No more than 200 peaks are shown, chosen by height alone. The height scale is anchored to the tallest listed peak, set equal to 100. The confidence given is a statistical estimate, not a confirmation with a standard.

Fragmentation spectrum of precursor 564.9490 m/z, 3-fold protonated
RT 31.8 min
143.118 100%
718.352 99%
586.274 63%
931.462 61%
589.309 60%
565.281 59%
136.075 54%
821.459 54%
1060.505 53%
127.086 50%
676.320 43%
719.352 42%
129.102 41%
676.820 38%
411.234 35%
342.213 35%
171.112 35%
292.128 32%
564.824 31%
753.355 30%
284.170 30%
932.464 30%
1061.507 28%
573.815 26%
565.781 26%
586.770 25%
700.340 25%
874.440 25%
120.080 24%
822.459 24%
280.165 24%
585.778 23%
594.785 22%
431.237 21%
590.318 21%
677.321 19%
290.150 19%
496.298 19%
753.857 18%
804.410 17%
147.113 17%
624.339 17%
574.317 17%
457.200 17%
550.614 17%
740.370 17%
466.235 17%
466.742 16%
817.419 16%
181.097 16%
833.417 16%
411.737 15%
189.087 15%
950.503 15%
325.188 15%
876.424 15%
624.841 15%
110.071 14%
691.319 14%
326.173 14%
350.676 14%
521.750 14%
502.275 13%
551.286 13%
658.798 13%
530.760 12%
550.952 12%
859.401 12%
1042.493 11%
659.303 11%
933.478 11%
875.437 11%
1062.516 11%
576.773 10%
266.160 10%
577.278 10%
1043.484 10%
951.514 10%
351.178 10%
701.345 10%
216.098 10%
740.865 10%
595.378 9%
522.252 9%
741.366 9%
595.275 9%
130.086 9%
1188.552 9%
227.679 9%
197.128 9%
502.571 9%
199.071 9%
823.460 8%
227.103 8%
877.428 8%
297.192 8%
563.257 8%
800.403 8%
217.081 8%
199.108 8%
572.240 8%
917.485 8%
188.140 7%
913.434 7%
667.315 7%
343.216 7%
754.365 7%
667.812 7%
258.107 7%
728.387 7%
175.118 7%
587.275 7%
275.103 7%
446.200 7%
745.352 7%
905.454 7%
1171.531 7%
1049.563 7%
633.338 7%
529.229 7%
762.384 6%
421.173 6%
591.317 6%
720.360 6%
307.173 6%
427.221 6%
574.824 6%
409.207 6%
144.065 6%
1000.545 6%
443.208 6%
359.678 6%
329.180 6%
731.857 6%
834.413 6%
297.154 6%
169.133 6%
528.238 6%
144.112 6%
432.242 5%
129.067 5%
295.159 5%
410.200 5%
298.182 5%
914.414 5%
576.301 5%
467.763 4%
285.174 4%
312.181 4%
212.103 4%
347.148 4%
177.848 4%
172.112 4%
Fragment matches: 147.113 (y1 +K), 284.170 (y2 +H), 431.237 (y3 +F), 502.275 (y4 +A), 589.309 (y5 +S), 295.159 (y5^2), 718.352 (y6 +E), 359.678 (y6^2), 817.419 (y7 +V), 409.207 (y7^2), 874.440 (y8 +G), 931.462 (y9 +G), 466.235 (y9^2), 1060.505 (y10 +E), 530.760 (y10^2), 1188.552 (y11 +Q), 594.785 (y11^2), 676.320 (y12^2 +Y), 171.112 (b2 +GL), 342.213 (b3 +K(carb)), 633.338 (b5 +YQ), 762.384 (b6 +E), 410.200 (b7^2 +G), 876.424 (b8 +G), 129.102 (y1-H2O), 130.086 (y1-NH3), 266.160 (y2-H2O), 700.340 (y6-H2O), 350.676 (y6-H2O^2), 800.403 (y7-NH3), 1042.493 (y10-H2O), 521.750 (y10-H2O^2), 1171.531 (y11-NH3), 585.778 (y11-H2O^2), 586.274 (y11-NH3^2), 667.315 (y12-H2O^2), 753.355 (y13-NH3^2), 325.188 (b3-NH3), 745.352 (b6-NH3), 859.401 (b8-NH3), 143.118 (a2), 189.087 (int ES-CO), 199.071 (int ES-H2O), 217.081 (int ES), 258.107 (int QE), 292.128 (int YQ), 421.173 (int YQE), 110.071 (H immonium), 120.080 (F immonium), 136.075 (Y immonium), 285.174 (y2+i), 343.216 (b3+i), 351.178 (y6-H2O^2+i), 432.242 (y3+i), 522.252 (y10-H2O^2+i), 590.318 (y5+i), 591.317 (y5+2i), 667.812 (y12-H2O^2+i), 676.820 (y12^2+i), 677.321 (y12^2+2i), 701.345 (y6-H2O+i), 719.352 (y6+i), 720.360 (y6+2i), 753.857 (y13-NH3^2+i), 754.365 (y13-NH3^2+2i), 875.437 (y8+i), 877.428 (b8+i), 932.464 (y9+i), 1061.507 (y10+i), 1062.516 (y10+2i)
What it could be:
- GLK(carb)YQEGGVESAFHK | 80%
- (carb)-GLKYQEGGVESAFHK | 10%
These differ only in where the modification sits.
Organism: Homo sapiens | Observed mass: 1691.825 Da

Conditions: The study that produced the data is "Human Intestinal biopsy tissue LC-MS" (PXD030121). Source organism: Homo sapiens. Conditions of this sample: material: colon biopsy tissue; clinical group: severe ulcerative colitis; treatment: none (no infliximab history). Enzyme: trypsin. Instrument and fragmentation method: Orbitrap Exploris 480, HCD.